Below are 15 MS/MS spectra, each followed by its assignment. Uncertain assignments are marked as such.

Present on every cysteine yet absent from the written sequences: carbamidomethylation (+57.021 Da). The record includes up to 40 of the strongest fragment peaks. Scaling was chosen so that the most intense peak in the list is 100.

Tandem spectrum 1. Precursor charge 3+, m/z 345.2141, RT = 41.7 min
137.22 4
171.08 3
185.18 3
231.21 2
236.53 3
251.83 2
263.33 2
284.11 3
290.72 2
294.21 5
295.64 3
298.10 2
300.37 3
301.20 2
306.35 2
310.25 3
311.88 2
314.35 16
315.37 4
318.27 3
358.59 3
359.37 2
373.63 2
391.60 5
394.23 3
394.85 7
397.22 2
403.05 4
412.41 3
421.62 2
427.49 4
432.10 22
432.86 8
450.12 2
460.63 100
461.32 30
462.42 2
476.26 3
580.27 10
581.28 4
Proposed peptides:
1. IGFK[+8.0142]PAGGIR[+10.0083] (confidence 0.99)
Bond coverage: 6 of 9 | Protein: Deoxyribose-phosphate aldolase (DERA, Q9Y315) | Position in protein: 251-260 | Measured neutral mass: 1032.620 Da
Peaks accounted for:
- 171.08: b2
- 185.18: y1
- 318.27: b3
- 412.41: y4
- 432.10: y8²⁺
- 460.63: y9²⁺
- 580.27: y6
- 581.28: y6 M+1

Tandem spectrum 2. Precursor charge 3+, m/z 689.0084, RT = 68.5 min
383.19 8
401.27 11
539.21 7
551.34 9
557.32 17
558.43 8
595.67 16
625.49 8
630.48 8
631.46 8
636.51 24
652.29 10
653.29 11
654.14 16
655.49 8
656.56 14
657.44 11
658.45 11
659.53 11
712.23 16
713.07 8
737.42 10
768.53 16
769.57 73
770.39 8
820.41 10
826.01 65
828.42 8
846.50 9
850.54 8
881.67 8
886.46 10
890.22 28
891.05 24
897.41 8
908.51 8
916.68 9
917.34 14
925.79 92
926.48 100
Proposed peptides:
1. TLAEINANR[+10.0083]ADAEEEAATR[+10.0083] (confidence 0.99)
Bond coverage: 7 of 18 | Protein: Cytoplasmic dynein 1 intermediate chain 2 (DYNC1I2, Q13409) | Position in protein: 617-635 | Measured neutral mass: 2064.003 Da
Peaks accounted for:
- 539.21: y5-H2O
- 557.32: y5
- 558.43: y5 M+1
- 655.49: y18³⁺
- 712.23: y13²⁺
- 769.57: y14²⁺
- 826.01: y15²⁺
- 886.46: y8
- 925.79: y17²⁺

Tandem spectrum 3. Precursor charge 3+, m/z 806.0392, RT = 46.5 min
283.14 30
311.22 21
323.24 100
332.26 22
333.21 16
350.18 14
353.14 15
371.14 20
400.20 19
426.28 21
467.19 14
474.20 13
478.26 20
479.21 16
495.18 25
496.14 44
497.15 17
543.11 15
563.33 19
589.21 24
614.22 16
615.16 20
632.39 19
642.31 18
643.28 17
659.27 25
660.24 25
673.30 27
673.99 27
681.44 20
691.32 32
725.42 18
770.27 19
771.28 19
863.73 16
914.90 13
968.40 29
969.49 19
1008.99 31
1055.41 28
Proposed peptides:
1. R[+10.0083]PGGEPSPEGTTGQSYNQYSQR[+10.0083] (confidence 0.75)
Measured neutral mass: 2415.096 Da
Peaks accounted for:
- 350.18: a4
- 400.20: y3
- 563.33: y4
- 673.30: b7-H2O or y5-H2O
- 681.44: b14²⁺
- 691.32: y5 or b7
- 770.27: b8-H2O
- 863.73: y15²⁺ or b17²⁺
- 968.40: y7
- 969.49: y7 M+1
- 1008.99: b19²⁺
- 1055.41: y8

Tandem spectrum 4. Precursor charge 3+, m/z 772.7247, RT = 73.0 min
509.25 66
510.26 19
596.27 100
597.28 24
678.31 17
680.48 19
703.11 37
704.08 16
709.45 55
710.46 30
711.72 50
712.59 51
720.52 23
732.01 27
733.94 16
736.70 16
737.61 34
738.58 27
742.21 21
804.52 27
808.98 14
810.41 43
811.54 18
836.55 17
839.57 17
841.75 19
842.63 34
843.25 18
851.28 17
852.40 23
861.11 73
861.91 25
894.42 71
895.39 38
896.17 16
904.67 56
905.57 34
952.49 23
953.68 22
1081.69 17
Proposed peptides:
1. TDK[+8.0142]TDEPVPGASSATAALSPQEK[+8.0142] (confidence 0.90)
Bond coverage: 7 of 22 | Protein: Tensin-1 (TNS1, Q9HBL0) | Position in protein: 540-562 | Measured neutral mass: 2315.152 Da
Peaks accounted for:
- 509.25: y4
- 510.26: y4 M+1
- 596.27: y5
- 597.28: y5 M+1
- 709.45: y6
- 710.46: y6 M+1
- 711.72: y15²⁺
- 804.52: b17²⁺
- 810.41: y17²⁺
- 861.11: b18²⁺
- 894.42: b8
- 895.39: b8 M+1
- 904.67: b19²⁺
- 952.49: y9
- 1081.69: b22²⁺

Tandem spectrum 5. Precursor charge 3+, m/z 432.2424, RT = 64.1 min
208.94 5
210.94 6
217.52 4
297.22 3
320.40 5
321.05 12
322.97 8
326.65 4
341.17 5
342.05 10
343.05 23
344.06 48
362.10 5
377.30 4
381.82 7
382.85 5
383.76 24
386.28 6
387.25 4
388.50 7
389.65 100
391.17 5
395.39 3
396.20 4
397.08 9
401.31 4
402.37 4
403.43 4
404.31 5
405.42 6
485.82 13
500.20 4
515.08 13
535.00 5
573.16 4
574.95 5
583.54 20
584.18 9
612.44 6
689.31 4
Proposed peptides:
1. AGPVYSHTLAFK[+4.0251] (confidence 0.80)
Measured neutral mass: 1293.705 Da
Peaks accounted for:
- 383.76: y10-H2O³⁺
- 389.65: y10³⁺
- 404.31: y7²⁺
- 485.82: y8²⁺
- 583.54: y5
- 584.18: y10²⁺
- 612.44: y11²⁺

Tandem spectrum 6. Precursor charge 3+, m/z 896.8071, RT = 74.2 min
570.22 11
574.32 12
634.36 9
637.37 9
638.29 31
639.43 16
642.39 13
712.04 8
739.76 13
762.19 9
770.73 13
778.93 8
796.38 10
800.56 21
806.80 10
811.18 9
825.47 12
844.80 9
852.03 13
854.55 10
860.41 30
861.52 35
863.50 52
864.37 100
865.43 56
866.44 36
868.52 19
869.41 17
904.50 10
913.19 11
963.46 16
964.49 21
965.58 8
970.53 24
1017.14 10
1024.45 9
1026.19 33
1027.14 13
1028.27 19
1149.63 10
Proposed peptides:
1. VLR[+6.0201]PQVTAVAQQNQGEVPEPQDM[+15.9949]K[+4.0251] (confidence 0.90)
Bond coverage: 6 of 23 | Protein: Cytoplasmic dynein 1 heavy chain 1 (DYNC1H1, Q14204) | Position in protein: 483-506 | Measured neutral mass: 2687.399 Da
Peaks accounted for:
- 638.29: y5
- 639.43: y5 M+1
- 770.73: b14²⁺
- 800.56: b7
- 854.55: b8-NH3 or b16-H2O²⁺
- 863.50: b16²⁺
- 864.37: y7
- 865.43: y7 M+1
- 913.19: b17²⁺
- 963.46: y8
- 970.53: b9
- 1017.14: b19-H2O²⁺
- 1026.19: b19²⁺
- 1149.63: y10

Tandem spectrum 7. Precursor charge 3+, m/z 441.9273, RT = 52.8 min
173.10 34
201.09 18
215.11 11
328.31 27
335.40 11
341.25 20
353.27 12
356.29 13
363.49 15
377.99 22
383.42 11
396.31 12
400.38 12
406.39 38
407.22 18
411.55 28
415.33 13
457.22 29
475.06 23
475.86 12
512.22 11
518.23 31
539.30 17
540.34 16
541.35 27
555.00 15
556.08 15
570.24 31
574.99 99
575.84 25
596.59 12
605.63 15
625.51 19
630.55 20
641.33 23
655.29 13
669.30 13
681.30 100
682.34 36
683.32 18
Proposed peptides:
1. FPVLLASSTR[+10.0083]GR[+10.0083] (confidence 0.30)
2. LTLELQDHVKK (confidence 0.05)
More than one sequence is compatible with the scan.
Measured neutral mass: 1322.760 Da
Peaks accounted for under the best match:
- 377.99: y7²⁺
- 457.22: b4
- 570.24: b5 or b11²⁺
- 641.33: b6

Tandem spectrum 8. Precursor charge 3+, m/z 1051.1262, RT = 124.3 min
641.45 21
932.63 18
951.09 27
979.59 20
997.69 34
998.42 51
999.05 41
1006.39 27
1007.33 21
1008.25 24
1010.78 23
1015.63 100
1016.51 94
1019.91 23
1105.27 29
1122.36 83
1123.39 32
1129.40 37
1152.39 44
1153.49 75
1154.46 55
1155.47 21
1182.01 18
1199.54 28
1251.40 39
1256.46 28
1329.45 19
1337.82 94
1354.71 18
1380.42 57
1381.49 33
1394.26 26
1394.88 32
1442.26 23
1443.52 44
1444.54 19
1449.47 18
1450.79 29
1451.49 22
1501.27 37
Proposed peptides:
1. QDEDYDEQVEESLQDEDDNDVYILTK[+4.0251] (confidence 0.90)
Bond coverage: 11 of 25 | Protein: Importin-5 (IPO5, O00410) | Position in protein: 816-841 | Measured neutral mass: 3150.357 Da
Peaks accounted for:
- 641.45: y5
- 951.09: y16²⁺
- 1006.39: y17-H2O²⁺ or b8-NH3
- 1015.63: y17²⁺
- 1105.27: b9-NH3
- 1122.36: b9
- 1123.39: b9 M+1
- 1129.40: y19²⁺
- 1199.54: y10
- 1251.40: b10
- 1256.46: b21²⁺
- 1337.82: b22²⁺
- 1380.42: b11
- 1381.49: b11 M+1
- 1394.26: b23²⁺
- 1443.52: y12
- 1444.54: y12 M+1
- 1449.47: b12-H2O
- 1450.79: b24²⁺
- 1501.27: b25²⁺

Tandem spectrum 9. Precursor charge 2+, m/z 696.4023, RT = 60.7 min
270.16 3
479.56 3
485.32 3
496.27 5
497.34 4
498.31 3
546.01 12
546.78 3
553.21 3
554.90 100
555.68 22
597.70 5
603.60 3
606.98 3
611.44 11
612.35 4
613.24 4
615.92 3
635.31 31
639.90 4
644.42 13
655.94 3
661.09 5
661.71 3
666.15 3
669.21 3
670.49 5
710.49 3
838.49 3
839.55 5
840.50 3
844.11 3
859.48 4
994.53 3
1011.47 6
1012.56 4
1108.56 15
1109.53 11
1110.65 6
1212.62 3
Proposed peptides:
1. LGLPGDEVDNK[+4.0251]VK[+4.0251] (confidence 0.99)
Bond coverage: 7 of 12 | Protein: DNA-dependent protein kinase catalytic subunit (PRKDC, P78527) | Position in protein: 2705-2717 | Measured neutral mass: 1390.790 Da
Peaks accounted for:
- 496.27: y4
- 546.01: y10-H2O²⁺
- 553.21: b6
- 554.90: y10²⁺
- 611.44: y5
- 612.35: y5 M+1
- 639.90: y12²⁺
- 710.49: y6
- 839.55: y7
- 840.50: y7 M+1
- 994.53: y9-NH3
- 1011.47: y9
- 1012.56: y9 M+1
- 1108.56: y10
- 1109.53: y10 M+1

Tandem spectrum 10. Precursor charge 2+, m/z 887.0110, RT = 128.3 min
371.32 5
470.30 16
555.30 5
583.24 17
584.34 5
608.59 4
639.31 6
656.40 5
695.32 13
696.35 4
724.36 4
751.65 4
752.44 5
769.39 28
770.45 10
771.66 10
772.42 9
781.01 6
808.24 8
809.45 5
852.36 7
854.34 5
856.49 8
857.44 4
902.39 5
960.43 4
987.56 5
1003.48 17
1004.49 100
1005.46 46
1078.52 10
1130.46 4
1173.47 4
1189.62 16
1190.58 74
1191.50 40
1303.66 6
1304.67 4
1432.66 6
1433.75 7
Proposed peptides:
1. VIQEIWPVLSETLNK[+4.0251] (confidence 0.99)
Bond coverage: 7 of 14 | Protein: Transportin-3 (TNPO3, Q9Y5L0) | Position in protein: 637-651 | Measured neutral mass: 1772.007 Da
Peaks accounted for:
- 470.30: b4
- 555.30: a5
- 583.24: b5
- 584.34: b5 M+1
- 695.32: y6
- 696.35: y6 M+1
- 752.44: b6-NH3
- 769.39: b6
- 770.45: b6 M+1
- 781.01: y13²⁺
- 808.24: y7
- 987.56: y9-NH3
- 1004.49: y9
- 1005.46: y9 M+1
- 1078.52: b9
- 1173.47: y10-NH3
- 1190.58: y10
- 1191.50: y10 M+1
- 1303.66: y11
- 1304.67: y11 M+1
- 1432.66: y12

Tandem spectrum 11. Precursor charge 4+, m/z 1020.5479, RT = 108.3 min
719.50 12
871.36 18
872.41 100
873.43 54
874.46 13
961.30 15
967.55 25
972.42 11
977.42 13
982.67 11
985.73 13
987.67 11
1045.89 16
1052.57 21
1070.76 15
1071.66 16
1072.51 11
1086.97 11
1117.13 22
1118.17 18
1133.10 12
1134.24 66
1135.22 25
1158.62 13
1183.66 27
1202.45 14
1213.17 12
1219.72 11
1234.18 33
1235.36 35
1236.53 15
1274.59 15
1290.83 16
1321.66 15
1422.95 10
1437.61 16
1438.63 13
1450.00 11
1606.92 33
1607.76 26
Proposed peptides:
1. STATISGLK[+8.0142]PGVDYTITVYAVTGR[+10.0083]GDSPASSK[+8.0142]PISINYR[+10.0083] (confidence 0.90)
Bond coverage: 11 of 38 | Protein: Fibronectin (FN1, P02751) | Position in protein: 1592-1630 | Measured neutral mass: 4078.162 Da
Peaks accounted for:
- 719.50: y13²⁺
- 872.41: y7
- 873.43: y7 M+1
- 967.55: y18²⁺
- 1052.57: y20²⁺
- 1071.66: y30³⁺
- 1117.13: y31³⁺
- 1134.24: y21²⁺
- 1183.66: y22²⁺
- 1234.18: y23²⁺
- 1235.36: b13 or b24²⁺
- 1290.83: y24²⁺
- 1321.66: b26²⁺
- 1422.95: y26²⁺
- 1437.61: y13
- 1438.63: y13 M+1
- 1606.92: y30²⁺

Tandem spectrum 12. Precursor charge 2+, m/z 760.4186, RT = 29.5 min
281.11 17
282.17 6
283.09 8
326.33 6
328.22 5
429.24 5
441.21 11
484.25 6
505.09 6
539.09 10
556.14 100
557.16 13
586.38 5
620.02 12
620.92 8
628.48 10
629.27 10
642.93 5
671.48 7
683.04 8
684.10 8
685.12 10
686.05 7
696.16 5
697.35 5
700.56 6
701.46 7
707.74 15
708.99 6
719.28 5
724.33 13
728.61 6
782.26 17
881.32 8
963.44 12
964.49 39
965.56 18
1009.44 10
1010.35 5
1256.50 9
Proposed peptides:
1. R[+6.0201]YDDPEVQK[+4.0251]DIK[+4.0251] (confidence 0.99)
Bond coverage: 6 of 11 | Protein: Stress-70 protein, mitochondrial (HSPA9, P38646) | Position in protein: 127-138 | Measured neutral mass: 1518.823 Da
Peaks accounted for:
- 441.21: b3
- 539.09: b4-NH3
- 556.14: b4
- 557.16: b4 M+1
- 782.26: b6
- 881.32: b7
- 964.49: y8
- 965.56: y8 M+1
- 1009.44: b8
- 1010.35: b8 M+1
- 1256.50: b10

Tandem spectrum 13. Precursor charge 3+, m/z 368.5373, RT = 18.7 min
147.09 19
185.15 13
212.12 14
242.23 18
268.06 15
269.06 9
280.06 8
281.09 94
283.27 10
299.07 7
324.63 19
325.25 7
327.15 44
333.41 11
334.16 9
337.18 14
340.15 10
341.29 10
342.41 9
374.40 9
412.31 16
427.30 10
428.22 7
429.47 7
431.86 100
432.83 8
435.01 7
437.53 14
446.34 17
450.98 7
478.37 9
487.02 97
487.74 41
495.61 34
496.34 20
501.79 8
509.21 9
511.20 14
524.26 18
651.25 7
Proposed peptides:
1. LQDVHVAEGK[+8.0142] (confidence 0.99)
Bond coverage: 6 of 9 | Protein: Myosin light chain kinase, smooth muscle (MYLK, Q15746) | Position in protein: 1104-1113 | Measured neutral mass: 1102.590 Da
Peaks accounted for:
- 212.12: y2
- 242.23: b2
- 341.29: y3
- 374.40: y7²⁺
- 412.31: y4
- 431.86: y8²⁺
- 495.61: y9²⁺

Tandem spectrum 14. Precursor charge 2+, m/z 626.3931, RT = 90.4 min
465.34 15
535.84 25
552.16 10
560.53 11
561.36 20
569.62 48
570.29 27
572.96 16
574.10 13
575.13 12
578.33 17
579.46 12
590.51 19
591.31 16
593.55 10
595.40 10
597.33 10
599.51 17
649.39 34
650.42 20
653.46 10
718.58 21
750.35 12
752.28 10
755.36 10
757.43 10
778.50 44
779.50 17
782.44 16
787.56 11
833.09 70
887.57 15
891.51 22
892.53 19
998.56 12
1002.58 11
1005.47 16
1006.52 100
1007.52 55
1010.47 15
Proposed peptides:
1. LK[+4.0251]DLEALLNSK[+4.0251] (confidence 0.99)
Bond coverage: 7 of 10 | Protein: Prelamin-A/C (LMNA, P02545) | Position in protein: 134-144 | Measured neutral mass: 1250.772 Da
Peaks accounted for:
- 465.34: y4
- 569.62: y10²⁺
- 578.33: y5
- 649.39: y6
- 778.50: y7
- 779.50: y7 M+1
- 787.56: b7
- 891.51: y8
- 1006.52: y9
- 1007.52: y9 M+1

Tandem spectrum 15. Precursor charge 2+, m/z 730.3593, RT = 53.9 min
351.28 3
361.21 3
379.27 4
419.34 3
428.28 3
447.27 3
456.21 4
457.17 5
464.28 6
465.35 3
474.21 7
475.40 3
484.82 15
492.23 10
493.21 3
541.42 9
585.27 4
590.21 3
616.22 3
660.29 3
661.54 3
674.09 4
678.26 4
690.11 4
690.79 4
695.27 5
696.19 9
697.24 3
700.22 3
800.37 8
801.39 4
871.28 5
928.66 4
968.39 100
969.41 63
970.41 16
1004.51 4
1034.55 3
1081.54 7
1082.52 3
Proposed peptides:
1. SSGFLPASQQACAK[+8.0142] (confidence 0.90)
Bond coverage: 5 of 13 | Protein: Transmembrane protein 214 (TMEM214, Q6NUQ4) | Position in protein: 518-531 | Measured neutral mass: 1458.704 Da
Peaks accounted for:
- 361.21: b4-H2O
- 379.27: b4
- 457.17: y4
- 464.28: a5
- 474.21: b5-H2O
- 484.82: y9²⁺
- 492.23: b5
- 493.21: b5 M+1
- 541.42: y10²⁺
- 585.27: y5
- 660.29: b7
- 695.27: y6-H2O
- 696.19: y6-NH3
- 697.24: y6-NH3 M+1
- 800.37: y7
- 801.39: y7 M+1
- 968.39: y9
- 969.41: y9 M+1
- 1081.54: y10
- 1082.52: y10 M+1

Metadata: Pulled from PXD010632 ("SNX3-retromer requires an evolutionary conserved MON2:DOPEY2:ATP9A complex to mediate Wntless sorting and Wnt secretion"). The material is from Homo sapiens. Recorded for this sample: strain: RPE-1; material: cell lysate; extract: GFP nanotrap immunoprecipitation; silac channels: GFP (light), GFP-SNX3 (medium), GFP-SNX12 (heavy). The peptides result from digestion with trypsin. Peptides were fragmented with CID and the spectra were recorded on LTQ Orbitrap Velos. Expect fragment mass errors of up to 0.5 m/z.